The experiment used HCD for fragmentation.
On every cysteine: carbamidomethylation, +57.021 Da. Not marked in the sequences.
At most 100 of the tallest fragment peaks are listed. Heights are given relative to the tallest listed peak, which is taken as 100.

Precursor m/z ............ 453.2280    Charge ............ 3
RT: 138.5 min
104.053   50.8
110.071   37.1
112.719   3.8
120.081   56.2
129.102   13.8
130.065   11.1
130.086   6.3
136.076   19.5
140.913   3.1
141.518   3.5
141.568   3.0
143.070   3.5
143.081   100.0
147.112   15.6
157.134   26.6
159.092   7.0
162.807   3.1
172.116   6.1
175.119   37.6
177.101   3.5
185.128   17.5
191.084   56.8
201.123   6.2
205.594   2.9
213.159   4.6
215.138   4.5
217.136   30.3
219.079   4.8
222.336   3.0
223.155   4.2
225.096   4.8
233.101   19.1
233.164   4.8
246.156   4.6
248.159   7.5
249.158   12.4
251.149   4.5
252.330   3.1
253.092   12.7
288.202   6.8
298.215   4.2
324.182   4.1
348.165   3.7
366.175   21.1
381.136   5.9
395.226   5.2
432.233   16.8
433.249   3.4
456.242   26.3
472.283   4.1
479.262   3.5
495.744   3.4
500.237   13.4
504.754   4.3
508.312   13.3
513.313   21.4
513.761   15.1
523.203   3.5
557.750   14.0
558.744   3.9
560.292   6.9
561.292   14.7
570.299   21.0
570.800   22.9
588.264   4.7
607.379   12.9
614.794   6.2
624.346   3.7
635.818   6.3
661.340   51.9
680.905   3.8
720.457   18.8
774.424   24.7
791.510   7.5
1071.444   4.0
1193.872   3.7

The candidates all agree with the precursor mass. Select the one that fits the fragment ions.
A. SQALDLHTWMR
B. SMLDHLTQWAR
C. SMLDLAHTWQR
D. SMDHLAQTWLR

Result: B, SMLDHLTQWAR. Ion matches (b and y): 2 for A, 11 for B, 6 for C and 6 for D.

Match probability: 99%
Annotated peaks:
191.084: a2
661.340: y5
104.053: Imm-M
175.119: y1
110.071: Imm-H
456.242: y7^2
774.424: y6
570.800: y9^2 isotope
366.175: internal LDH
570.299: y9^2
432.233: y3
513.761: y8^2
561.292: y9-18^2
159.092: Imm-W
560.292: y4
635.818: y10^2
219.079: b2
246.156: y2
504.754: y8-18^2
479.262: internal LDHL